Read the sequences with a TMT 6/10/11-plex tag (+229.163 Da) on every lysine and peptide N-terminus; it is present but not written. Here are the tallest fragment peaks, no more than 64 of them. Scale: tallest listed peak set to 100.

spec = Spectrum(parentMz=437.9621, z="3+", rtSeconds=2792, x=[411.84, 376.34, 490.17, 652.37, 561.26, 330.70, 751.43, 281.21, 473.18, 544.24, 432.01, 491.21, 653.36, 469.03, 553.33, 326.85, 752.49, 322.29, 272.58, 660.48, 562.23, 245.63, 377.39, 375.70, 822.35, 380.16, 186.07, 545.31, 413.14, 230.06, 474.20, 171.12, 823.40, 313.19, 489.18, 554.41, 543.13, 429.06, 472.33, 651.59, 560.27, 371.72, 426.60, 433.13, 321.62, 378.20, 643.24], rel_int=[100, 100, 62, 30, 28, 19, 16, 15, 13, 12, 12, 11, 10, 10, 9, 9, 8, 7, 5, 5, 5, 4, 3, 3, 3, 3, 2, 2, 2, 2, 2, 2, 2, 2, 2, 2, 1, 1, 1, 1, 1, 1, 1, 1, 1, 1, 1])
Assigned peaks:
y2: 490.17
y2++: 245.63
y3: 561.26
y3++: 281.21
y4: 660.48
y4++: 330.70
y5++: 380.16
b3: 553.33
b4: 652.37
b4++: 326.85
b5: 751.43
b6: 822.35
b6++: 411.84
b7++: 469.03
y2-NH3: 473.18
y3-NH3: 544.24
y1 or b5++: 376.34
precursor-H2O+++: 432.01
y2-NH3 13C: 474.20
y2 13C: 491.21
y3-NH3 13C: 545.31
b3 13C: 554.41
y3 13C: 562.23
b4 13C: 653.36
b5 13C: 752.49
b6 13C: 823.40
Possible identities:
1. PLIVVANK 0.99
Modified residues: only the fixed ones; Elemental formula: C56[13C]8H112N12[15N]2O14; Monoisotopic mass: 1310.8692 Da; Error: -3.6 ppm; Intensity explained: 92%; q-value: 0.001; Protein: GTP-binding protein 4 (GTPBP4, Q9BZE4); Protein positions: 283-290; Organism: Homo sapiens; Observed mass: 1310.864 Da; Order not fixed by the main ion series: P1-I3

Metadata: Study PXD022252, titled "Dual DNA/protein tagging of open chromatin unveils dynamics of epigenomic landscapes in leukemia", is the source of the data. The origin of the sample is Homo sapiens. Experimental condition: material: nuclear lysate; extract: streptavidin enrichment of biotin-tagged chromatin proteins. The protease used was trypsin. Acquisition: CID on LTQ Orbitrap. Expect fragment mass errors of up to 0.5 m/z.